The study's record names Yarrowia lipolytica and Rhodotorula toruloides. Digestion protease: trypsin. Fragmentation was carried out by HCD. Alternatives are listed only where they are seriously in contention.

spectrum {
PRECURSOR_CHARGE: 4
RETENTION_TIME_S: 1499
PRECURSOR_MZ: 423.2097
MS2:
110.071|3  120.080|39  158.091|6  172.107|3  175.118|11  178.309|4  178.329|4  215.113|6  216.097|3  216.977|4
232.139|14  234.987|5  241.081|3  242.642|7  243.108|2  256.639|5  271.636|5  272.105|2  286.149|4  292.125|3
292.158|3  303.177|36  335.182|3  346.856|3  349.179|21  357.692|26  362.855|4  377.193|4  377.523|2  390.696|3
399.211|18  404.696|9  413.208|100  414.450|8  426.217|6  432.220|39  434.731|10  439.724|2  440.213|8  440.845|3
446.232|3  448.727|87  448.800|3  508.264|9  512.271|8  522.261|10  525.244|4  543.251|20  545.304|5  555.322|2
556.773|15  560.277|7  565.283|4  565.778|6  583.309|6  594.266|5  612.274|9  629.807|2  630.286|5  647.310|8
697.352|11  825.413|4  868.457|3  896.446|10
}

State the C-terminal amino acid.
Arginine, written R.

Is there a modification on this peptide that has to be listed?
No reportable modification.

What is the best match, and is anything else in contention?
ARFHANQAFSQEAGR
Match confidence: confident
Close rivals: n/a

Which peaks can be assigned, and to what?
110.071 -> Imm-H, 120.080 -> Imm-F, 158.091 -> y_1-NH3, 175.118 -> y_1, 215.113 -> y_2-NH3, 216.097 -> internal SQ, 232.139 -> y_2, 243.108 -> internal NQ, 256.639 -> b_4++, 271.636 -> y_5-H2O++, 286.149 -> y_3-NH3, 292.158 -> b_5++, 303.177 -> y_3, 349.179 -> b_6++, 377.523 -> b_10+++, 404.696 -> b_7-NH3++, 413.208 -> b_7++, 432.220 -> y_4, 439.724 -> b_8-H2O++, 440.213 -> b_8-NH3++, 448.727 -> b_8++, 512.271 -> b_4, 522.261 -> b_9++, 543.251 -> y_5-NH3, 556.773 -> b_10-H2O++, 560.277 -> y_5, 565.778 -> b_10++, 583.309 -> b_5, 629.807 -> b_11++, 630.286 -> y_6-NH3, 647.310 -> y_6, 697.352 -> b_6, 825.413 -> b_7, 868.457 -> a_8, 896.446 -> b_8

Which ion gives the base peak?
Peak m/z 413.208 -> b_7++: the first 7 residues (ARFHANQ), charge 2+.

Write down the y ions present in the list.
y1, y2, y3, y4, y5 and y6.

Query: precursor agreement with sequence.
The deviation from the calculated m/z of 423.2106 is -2.0 ppm.